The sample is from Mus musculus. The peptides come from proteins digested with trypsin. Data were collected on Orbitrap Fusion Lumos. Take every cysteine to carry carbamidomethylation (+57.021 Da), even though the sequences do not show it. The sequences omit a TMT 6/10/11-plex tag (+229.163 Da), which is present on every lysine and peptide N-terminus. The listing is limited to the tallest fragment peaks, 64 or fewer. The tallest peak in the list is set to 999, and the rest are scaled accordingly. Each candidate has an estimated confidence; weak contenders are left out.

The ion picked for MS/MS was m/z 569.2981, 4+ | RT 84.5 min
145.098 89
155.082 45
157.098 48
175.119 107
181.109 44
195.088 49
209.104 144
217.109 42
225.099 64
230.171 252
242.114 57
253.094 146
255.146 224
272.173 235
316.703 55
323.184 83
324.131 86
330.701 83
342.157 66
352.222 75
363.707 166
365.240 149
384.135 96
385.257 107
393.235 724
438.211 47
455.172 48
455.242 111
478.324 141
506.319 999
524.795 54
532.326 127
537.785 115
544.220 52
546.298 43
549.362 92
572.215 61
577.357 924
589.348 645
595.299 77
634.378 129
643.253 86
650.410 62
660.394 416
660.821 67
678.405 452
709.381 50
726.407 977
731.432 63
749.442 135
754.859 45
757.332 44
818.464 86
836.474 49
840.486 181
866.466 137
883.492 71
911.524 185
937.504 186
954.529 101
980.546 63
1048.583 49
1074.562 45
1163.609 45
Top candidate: YLATASTMDHAR[Deamidated]HGFLPR (highly likely, 90%)
Molecular formula: C98[13C]4H157N28[15N]O28S
Error: +2.4 ppm
Bonds covered: 15 of 17
Protein: Myelin basic protein (Mbp, P04370)
Protein positions: 146-163
Species: Mus musculus
Observed mass: 2273.163 Da
Labelled peaks:
| m/z | ion |
|---|---|
| 175.12 | y1 |
| 272.17 | y2 |
| 385.26 | y3 |
| 532.33 | y4 |
| 589.35 | y5 |
| 726.41 | y6 |
| 363.71 | y6++ |
| 883.49 | y7 |
| 954.53 | y8 |
| 546.30 | y9++ |
| 393.24 | b1 |
| 506.32 | b2 |
| 577.36 | b3 |
| 678.41 | b4 |
| 749.44 | b5 |
| 836.47 | b6 |
| 255.15 | y2-NH3 |
| 709.38 | y6-NH3 |
| 866.47 | y7-NH3 |
| 1074.56 | y9-NH3 |
| 537.79 | y9-NH3++ |
| 595.30 | y10-NH3++ |
| 754.86 | y13-NH3++ |
| 660.39 | b4-H2O |
| 731.43 | b5-H2O |
| 818.46 | b6-H2O |
| 365.24 | a1 |
| 478.32 | a2 |
| 549.36 | a3 |
| 650.41 | a4 |
| 181.11 | internal-HA-CO |
| 195.09 | internal-HG |
| 209.10 | internal-HA |
| 225.10 | internal-DH-CO |
| 253.09 | internal-DH |
| 324.13 | internal-DHA |
| 342.16 | internal-HGF |
| 384.14 | internal-MDH |
| 455.17 | internal-MDHA |
| 455.24 | internal-HGFL |
| 230.17 | intact tag |